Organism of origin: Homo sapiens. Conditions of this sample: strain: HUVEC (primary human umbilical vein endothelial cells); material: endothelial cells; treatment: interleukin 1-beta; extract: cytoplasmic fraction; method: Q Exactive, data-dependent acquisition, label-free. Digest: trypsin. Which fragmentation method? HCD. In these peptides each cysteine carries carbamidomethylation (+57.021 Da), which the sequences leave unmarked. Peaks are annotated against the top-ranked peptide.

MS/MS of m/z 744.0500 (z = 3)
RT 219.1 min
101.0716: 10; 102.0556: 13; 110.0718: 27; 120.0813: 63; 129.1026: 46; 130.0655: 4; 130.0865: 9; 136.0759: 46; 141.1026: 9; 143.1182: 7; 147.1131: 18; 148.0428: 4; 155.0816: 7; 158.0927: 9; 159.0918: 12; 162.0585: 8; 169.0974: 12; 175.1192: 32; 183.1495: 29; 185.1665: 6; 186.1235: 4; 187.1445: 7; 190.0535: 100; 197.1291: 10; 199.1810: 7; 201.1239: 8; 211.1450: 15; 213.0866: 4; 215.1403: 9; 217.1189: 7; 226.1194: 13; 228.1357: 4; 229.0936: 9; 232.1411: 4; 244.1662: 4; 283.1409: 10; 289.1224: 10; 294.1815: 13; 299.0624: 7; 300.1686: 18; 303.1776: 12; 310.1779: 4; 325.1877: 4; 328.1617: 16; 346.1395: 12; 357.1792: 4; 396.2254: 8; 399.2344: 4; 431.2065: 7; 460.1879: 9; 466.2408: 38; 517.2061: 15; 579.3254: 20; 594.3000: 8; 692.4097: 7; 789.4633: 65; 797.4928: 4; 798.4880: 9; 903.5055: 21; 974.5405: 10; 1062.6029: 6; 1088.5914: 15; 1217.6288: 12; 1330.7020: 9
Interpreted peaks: 175.12 is y1 | 303.18 is y2 | 466.24 is y3 | 579.33 is y4 | 692.41 is y5 | 789.46 is y6 | 903.51 is y7 | 974.54 is y8 | 1088.59 is y9 | 1217.63 is y10 | 1330.70 is y11 | 190.05 is b1 | 289.12 is b2 | 346.14 is b3 | 460.19 is b5 | 517.21 is b6 | 158.09 is y1-NH3 | 162.06 is a1 | 183.15 is internal-PL-CO | 211.15 is internal-PL | 228.14 is internal-GGL | 229.09 is internal-GGGG | 283.14 is internal-ANP | 325.19 is internal-NPL | 357.18 is internal-LEN | 396.23 is internal-ANPL | 101.07 is immonium Q | 102.06 is immonium E | 136.08 is immonium Y
Leading candidate: [+42.0106]-M[+15.9949]VGGGGVGGGLLENANPLIYQR, probability 99%
Explained intensity: 58%
Bonds covered: 16 of 21